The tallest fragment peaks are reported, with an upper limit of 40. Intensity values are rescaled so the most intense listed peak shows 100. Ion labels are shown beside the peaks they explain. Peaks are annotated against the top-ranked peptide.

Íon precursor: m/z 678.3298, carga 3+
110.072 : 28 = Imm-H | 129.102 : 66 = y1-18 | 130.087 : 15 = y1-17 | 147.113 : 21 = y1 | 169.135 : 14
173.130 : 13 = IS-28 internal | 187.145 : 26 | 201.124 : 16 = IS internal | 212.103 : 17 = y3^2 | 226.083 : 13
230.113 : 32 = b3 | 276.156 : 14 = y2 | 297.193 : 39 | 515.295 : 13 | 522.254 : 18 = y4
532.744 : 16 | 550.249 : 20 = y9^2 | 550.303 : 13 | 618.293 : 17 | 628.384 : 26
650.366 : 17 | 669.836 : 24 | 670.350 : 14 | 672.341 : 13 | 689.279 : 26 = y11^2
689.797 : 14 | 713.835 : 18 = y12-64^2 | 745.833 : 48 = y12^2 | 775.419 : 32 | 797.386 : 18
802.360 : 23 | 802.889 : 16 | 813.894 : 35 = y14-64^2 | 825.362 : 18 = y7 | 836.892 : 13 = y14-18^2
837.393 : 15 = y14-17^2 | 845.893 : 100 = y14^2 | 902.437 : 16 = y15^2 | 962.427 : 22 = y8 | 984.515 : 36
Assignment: AGTISIIYDHHSTDVM[Oxidation]EK
Chance of being right: 0.99
Mods: oxidation on M16 | Precursor mass error: +5.1 ppm | From protein: Putative nickel-responsive regulator (MMP0020, Q6M197) | Observed mass: 2031.968 Da

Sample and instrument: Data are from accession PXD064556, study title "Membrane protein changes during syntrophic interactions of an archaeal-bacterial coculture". Organisms in this study: Nitratidesulfovibrio vulgaris str. Hildenborough and Methanococcus maripaludis S2. Conditions of this sample: treatment: monoculture; material: whole cells; medium: CCMA medium, anaerobic, 37 °C; time: stationary phase. Enzyme: trypsin. Measured on Orbitrap Exploris 480 (HCD).